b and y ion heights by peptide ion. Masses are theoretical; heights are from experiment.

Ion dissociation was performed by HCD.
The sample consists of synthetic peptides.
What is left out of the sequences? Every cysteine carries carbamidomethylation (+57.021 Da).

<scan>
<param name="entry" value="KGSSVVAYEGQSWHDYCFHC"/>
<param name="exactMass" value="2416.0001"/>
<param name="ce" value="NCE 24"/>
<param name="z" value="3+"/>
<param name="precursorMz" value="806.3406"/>
<peakList>
<Peak mz="179.048" intensity="100" ann="y1"/>
<Peak mz="316.107" intensity="37" ann="y2"/>
<Peak mz="1051.457" intensity="29" ann="b18 2+"/>
<Peak mz="1119.987" intensity="29" ann="b19 2+"/>
<Peak mz="930.349" intensity="27" ann="y14 2+"/>
<Peak mz="1144.960" intensity="26" ann="y19 2+"/>
<Peak mz="901.297" intensity="22" ann="y6"/>
<Peak mz="979.883" intensity="21" ann="y15 2+"/>
<Peak mz="894.830" intensity="19" ann="y13 2+"/>
<Peak mz="519.681" intensity="18" ann="y7 2+"/>
<Peak mz="1038.356" intensity="17" ann="y7"/>
<Peak mz="748.777" intensity="13" ann="y11 2+"/>
<Peak mz="558.325" intensity="13" ann="b6"/>
<Peak mz="656.237" intensity="13" ann="y9 2+"/>
<Peak mz="813.298" intensity="12" ann="y12 2+"/>
<Peak mz="758.863" intensity="12" ann="b14 2+"/>
<Peak mz="977.923" intensity="12" ann="b17 2+"/>
<Peak mz="459.256" intensity="12" ann="b5"/>
<Peak mz="629.362" intensity="10" ann="b7"/>
</peakList>
</scan>

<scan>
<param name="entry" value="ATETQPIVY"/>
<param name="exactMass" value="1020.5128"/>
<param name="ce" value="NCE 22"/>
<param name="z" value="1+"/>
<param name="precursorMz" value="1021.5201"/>
<peakList>
<Peak mz="491.286" intensity="100" ann="y4"/>
<Peak mz="840.446" intensity="40" ann="b8"/>
<Peak mz="531.241" intensity="30" ann="b5"/>
<Peak mz="741.378" intensity="21" ann="b7"/>
<Peak mz="619.345" intensity="6" ann="y5"/>
<Peak mz="403.182" intensity="6" ann="b4"/>
<Peak mz="628.294" intensity="4" ann="b6"/>
<Peak mz="281.150" intensity="4" ann="y2"/>
<Peak mz="302.135" intensity="3" ann="b3"/>
<Peak mz="720.393" intensity="3" ann="y6"/>
<Peak mz="173.092" intensity="1" ann="b2"/>
<Peak mz="849.435" intensity="1" ann="y7"/>
<Peak mz="394.234" intensity="1" ann="y3"/>
<Peak mz="950.483" intensity="1" ann="y8"/>
</peakList>
</scan>

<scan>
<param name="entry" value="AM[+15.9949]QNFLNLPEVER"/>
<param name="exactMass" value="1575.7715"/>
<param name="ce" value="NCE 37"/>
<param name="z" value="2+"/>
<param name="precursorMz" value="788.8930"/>
<peakList>
<Peak mz="629.325" intensity="100" ann="y5"/>
<Peak mz="856.452" intensity="65" ann="y7"/>
<Peak mz="969.536" intensity="59" ann="y8"/>
<Peak mz="1116.605" intensity="38" ann="y9"/>
<Peak mz="742.409" intensity="37" ann="y6"/>
<Peak mz="175.119" intensity="33" ann="y1"/>
<Peak mz="1230.648" intensity="30" ann="y10"/>
<Peak mz="219.080" intensity="22" ann="b2"/>
<Peak mz="403.230" intensity="21" ann="y3"/>
<Peak mz="1358.706" intensity="17" ann="y11"/>
<Peak mz="304.162" intensity="12" ann="y2"/>
<Peak mz="347.138" intensity="8" ann="b3"/>
<Peak mz="461.181" intensity="6" ann="b4"/>
<Peak mz="608.250" intensity="6" ann="b5"/>
<Peak mz="532.273" intensity="5" ann="y4"/>
<Peak mz="721.334" intensity="1" ann="b6"/>
</peakList>
</scan>

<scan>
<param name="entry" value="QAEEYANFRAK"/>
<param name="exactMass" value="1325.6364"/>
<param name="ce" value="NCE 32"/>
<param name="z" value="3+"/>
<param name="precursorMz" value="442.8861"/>
<peakList>
<Peak mz="635.362" intensity="100" ann="y5"/>
<Peak mz="706.399" intensity="69" ann="y6"/>
<Peak mz="521.319" intensity="57" ann="y4"/>
<Peak mz="435.235" intensity="41" ann="y7 2+"/>
<Peak mz="353.703" intensity="34" ann="y6 2+"/>
<Peak mz="869.463" intensity="22" ann="y7"/>
<Peak mz="318.185" intensity="19" ann="y5 2+"/>
<Peak mz="374.251" intensity="18" ann="y3"/>
<Peak mz="499.756" intensity="16" ann="y8 2+"/>
<Peak mz="147.113" intensity="14" ann="y1"/>
<Peak mz="564.278" intensity="9" ann="y9 2+"/>
<Peak mz="261.163" intensity="7" ann="y4 2+"/>
<Peak mz="218.150" intensity="7" ann="y2"/>
<Peak mz="998.505" intensity="7" ann="y8"/>
<Peak mz="590.773" intensity="6" ann="b10 2+"/>
<Peak mz="200.103" intensity="4" ann="b2"/>
<Peak mz="458.188" intensity="4" ann="b4"/>
<Peak mz="599.796" intensity="3" ann="y10 2+"/>
<Peak mz="329.146" intensity="3" ann="b3"/>
</peakList>
</scan>

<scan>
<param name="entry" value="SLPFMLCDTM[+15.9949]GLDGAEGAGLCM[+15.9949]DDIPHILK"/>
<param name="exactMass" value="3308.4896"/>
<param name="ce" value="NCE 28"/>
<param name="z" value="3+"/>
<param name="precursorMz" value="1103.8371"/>
<peakList>
<Peak mz="607.393" intensity="100" ann="y5"/>
<Peak mz="1555.761" intensity="36" ann="y14"/>
<Peak mz="1257.597" intensity="30" ann="y10"/>
<Peak mz="260.197" intensity="30" ann="y2"/>
<Peak mz="1427.702" intensity="25" ann="y12"/>
<Peak mz="778.384" intensity="19" ann="y14 2+"/>
<Peak mz="1311.071" intensity="19" ann="y24 2+"/>
<Peak mz="445.245" intensity="16" ann="b4"/>
<Peak mz="714.355" intensity="16" ann="y12 2+"/>
<Peak mz="1097.566" intensity="16" ann="y9"/>
<Peak mz="1367.613" intensity="16" ann="y25 2+"/>
<Peak mz="147.113" intensity="15" ann="y1"/>
<Peak mz="720.477" intensity="14" ann="y6"/>
<Peak mz="201.123" intensity="13" ann="b2"/>
<Peak mz="629.302" intensity="13" ann="y10 2+"/>
<Peak mz="373.281" intensity="13" ann="y3"/>
<Peak mz="298.176" intensity="12" ann="b3"/>
<Peak mz="835.504" intensity="11" ann="y7"/>
<Peak mz="749.873" intensity="10" ann="y13 2+"/>
<Peak mz="576.285" intensity="10" ann="b5"/>
<Peak mz="689.369" intensity="9" ann="b6"/>
<Peak mz="964.427" intensity="8" ann="b8"/>
<Peak mz="964.448" intensity="8" ann="y18 2+"/>
</peakList>
</scan>

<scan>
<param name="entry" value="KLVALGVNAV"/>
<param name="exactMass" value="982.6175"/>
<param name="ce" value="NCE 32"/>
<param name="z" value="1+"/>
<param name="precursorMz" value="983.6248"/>
<peakList>
<Peak mz="681.466" intensity="100" ann="b7"/>
<Peak mz="525.376" intensity="93" ann="b5"/>
<Peak mz="412.292" intensity="61" ann="b4"/>
<Peak mz="582.397" intensity="52" ann="b6"/>
<Peak mz="866.546" intensity="38" ann="b9"/>
<Peak mz="795.509" intensity="35" ann="b8"/>
<Peak mz="341.255" intensity="20" ann="b3"/>
<Peak mz="572.340" intensity="16" ann="y6"/>
<Peak mz="303.166" intensity="11" ann="y3"/>
<Peak mz="242.186" intensity="10" ann="b2"/>
<Peak mz="643.377" intensity="10" ann="y7"/>
</peakList>
</scan>

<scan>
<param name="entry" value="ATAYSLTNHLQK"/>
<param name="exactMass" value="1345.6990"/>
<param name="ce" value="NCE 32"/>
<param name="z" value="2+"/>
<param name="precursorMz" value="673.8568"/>
<peakList>
<Peak mz="940.521" intensity="100" ann="y8"/>
<Peak mz="740.405" intensity="50" ann="y6"/>
<Peak mz="1103.584" intensity="39" ann="y9"/>
<Peak mz="853.489" intensity="33" ann="y7"/>
<Peak mz="1174.621" intensity="28" ann="y10"/>
<Peak mz="552.296" intensity="27" ann="y9 2+"/>
<Peak mz="173.092" intensity="26" ann="b2"/>
<Peak mz="587.814" intensity="19" ann="y10 2+"/>
<Peak mz="639.357" intensity="18" ann="y5"/>
<Peak mz="525.314" intensity="18" ann="y4"/>
<Peak mz="147.113" intensity="15" ann="y1"/>
<Peak mz="470.764" intensity="14" ann="y8 2+"/>
<Peak mz="275.171" intensity="12" ann="y2"/>
<Peak mz="388.255" intensity="11" ann="y3"/>
<Peak mz="244.129" intensity="11" ann="b3"/>
<Peak mz="638.338" intensity="10" ann="y11 2+"/>
<Peak mz="959.458" intensity="6" ann="b9"/>
<Peak mz="1200.601" intensity="5" ann="b11"/>
<Peak mz="1072.542" intensity="5" ann="b10"/>
<Peak mz="427.248" intensity="5" ann="y7 2+"/>
<Peak mz="494.225" intensity="4" ann="b5"/>
<Peak mz="370.706" intensity="2" ann="y6 2+"/>
<Peak mz="708.356" intensity="1" ann="b7"/>
<Peak mz="607.309" intensity="1" ann="b6"/>
<Peak mz="1275.669" intensity="1" ann="y11"/>
</peakList>
</scan>